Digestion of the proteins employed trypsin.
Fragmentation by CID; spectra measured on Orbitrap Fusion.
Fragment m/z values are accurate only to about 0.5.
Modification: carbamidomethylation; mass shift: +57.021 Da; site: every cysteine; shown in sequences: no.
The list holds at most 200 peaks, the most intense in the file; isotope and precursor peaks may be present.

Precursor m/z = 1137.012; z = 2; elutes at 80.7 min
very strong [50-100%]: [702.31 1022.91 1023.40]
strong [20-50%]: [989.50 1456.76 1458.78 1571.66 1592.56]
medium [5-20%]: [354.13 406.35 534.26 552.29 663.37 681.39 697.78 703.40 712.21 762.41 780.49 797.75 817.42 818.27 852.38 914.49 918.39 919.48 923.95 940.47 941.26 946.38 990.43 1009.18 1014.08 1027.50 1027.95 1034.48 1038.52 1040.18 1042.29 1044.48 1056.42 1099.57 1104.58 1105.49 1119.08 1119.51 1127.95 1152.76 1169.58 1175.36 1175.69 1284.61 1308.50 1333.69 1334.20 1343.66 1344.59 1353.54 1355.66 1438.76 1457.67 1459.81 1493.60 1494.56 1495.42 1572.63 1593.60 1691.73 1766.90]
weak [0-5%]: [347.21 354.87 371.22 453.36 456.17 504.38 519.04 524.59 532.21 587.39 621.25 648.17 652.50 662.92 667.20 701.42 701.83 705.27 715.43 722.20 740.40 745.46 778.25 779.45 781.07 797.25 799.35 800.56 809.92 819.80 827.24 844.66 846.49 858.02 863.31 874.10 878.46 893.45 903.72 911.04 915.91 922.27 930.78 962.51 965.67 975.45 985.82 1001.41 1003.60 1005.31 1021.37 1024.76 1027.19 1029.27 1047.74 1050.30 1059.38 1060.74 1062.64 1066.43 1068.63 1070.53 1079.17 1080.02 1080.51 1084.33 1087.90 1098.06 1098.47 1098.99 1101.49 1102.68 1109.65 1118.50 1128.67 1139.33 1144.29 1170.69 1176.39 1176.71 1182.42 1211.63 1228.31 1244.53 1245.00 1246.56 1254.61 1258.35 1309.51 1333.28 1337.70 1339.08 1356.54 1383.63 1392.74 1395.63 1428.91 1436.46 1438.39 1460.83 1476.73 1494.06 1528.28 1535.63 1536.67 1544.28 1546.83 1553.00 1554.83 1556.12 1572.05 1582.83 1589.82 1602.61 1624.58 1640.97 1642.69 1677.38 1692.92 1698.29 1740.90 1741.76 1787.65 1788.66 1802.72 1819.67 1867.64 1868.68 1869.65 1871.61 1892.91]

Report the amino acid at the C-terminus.
Arginine, i.e. R.

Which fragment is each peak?
ion	m/z
y3	406.35
y4	534.26
b7-H2O	663.37
b7	681.39
y6	702.31
y6 13C	703.40
b8-H2O	762.41
b8	780.49
y7-H2O	799.35
y7	817.42
y7 13C	818.27
y8	918.39
y8 13C	919.48
b9	940.47
y9	989.50
y9 13C	990.43
y20-H2O++	1014.08
y20++	1022.91
b10	1027.50
b11-H2O	1080.51
b11	1098.47
y10	1104.58
y10 13C	1105.49
b12	1169.58
b12 13C	1170.69
y11	1175.69
y12	1246.56
b13	1284.61
y13	1333.69
b14-H2O	1337.70
b14	1355.66
b14 13C	1356.54
b15-H2O	1438.76
b15	1456.76
b15 13C	1457.67
y14	1493.60
b16	1571.66
y15	1592.56
y15 13C	1593.60
y16	1691.73
y16 13C	1692.92

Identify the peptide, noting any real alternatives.
EVPGAQVVCSAADATDPAQCAR
Probability correct: 99%
Next best: none in contention

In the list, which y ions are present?
y3, y4, y6, y7, y8, y9, y10, y11, y12, y13, y14, y15, y16 and y20.